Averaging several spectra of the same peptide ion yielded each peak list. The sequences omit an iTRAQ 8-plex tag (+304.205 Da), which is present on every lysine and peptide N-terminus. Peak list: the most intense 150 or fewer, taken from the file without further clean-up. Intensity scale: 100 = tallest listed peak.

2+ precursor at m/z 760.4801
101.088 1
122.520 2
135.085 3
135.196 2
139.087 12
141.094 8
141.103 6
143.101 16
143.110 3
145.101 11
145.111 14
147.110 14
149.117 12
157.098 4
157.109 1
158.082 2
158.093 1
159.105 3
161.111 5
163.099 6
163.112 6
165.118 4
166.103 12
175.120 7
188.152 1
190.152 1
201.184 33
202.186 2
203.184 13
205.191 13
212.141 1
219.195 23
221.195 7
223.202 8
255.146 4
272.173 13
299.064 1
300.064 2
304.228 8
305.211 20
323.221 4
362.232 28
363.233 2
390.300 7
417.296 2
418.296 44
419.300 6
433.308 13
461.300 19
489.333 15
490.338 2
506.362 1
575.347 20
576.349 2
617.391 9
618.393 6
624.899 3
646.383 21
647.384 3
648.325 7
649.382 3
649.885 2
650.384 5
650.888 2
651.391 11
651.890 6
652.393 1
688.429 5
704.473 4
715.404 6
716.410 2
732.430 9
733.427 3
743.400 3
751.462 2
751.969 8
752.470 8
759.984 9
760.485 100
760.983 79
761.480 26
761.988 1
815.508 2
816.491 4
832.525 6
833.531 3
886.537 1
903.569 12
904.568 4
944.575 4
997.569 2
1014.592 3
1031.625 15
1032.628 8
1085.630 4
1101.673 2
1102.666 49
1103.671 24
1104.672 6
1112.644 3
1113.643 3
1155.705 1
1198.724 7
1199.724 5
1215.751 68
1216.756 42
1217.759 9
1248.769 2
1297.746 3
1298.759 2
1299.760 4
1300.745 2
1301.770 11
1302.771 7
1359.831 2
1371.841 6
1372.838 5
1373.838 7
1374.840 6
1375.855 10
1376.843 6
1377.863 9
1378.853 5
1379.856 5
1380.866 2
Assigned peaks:
m/z 175.12: y1
m/z 272.17: y2
m/z 704.47: y3
m/z 832.53: y4
m/z 903.57: y5
m/z 1031.63: y6
m/z 1102.67: y7
m/z 418.30: b1
m/z 489.33: b2
m/z 617.39: b3
m/z 688.43: b4
m/z 816.49: b5
m/z 624.90: b6++
m/z 157.11: y1-H2O
m/z 158.09: y1-NH3
m/z 255.15: y2-NH3
m/z 815.51: y4-NH3
m/z 886.54: y5-NH3
m/z 1014.59: y6-NH3
m/z 1085.63: y7-NH3
m/z 390.30: a1
m/z 751.97: precursor-NH3++
m/z 760.49: precursor++
m/z 305.21: cleaved tag
m/z 419.30: b1 13C
m/z 490.34: b2 13C
m/z 618.39: b3 13C
m/z 752.47: precursor-NH3++ 13C
m/z 760.98: precursor++ 13C
m/z 761.48: precursor++ 13C2
m/z 761.99: precursor++ 13C3
m/z 833.53: y4 13C
m/z 904.57: y5 13C
m/z 1032.63: y6 13C
m/z 1103.67: y7 13C
m/z 1104.67: y7 13C2
Plausible peptides:
1. LAQAQKPR - 99%
Molecular formula: C53[13C]14H118N20[15N]2O17
Intensity explained: 43%
Source protein: Carbonic anhydrase 2 (can, P61517)
Position in protein: 29-36
Taxon: Escherichia coli
Order not fixed by the main ion series: none

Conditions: The sample was taken from Escherichia coli. Ions fragmented via HCD.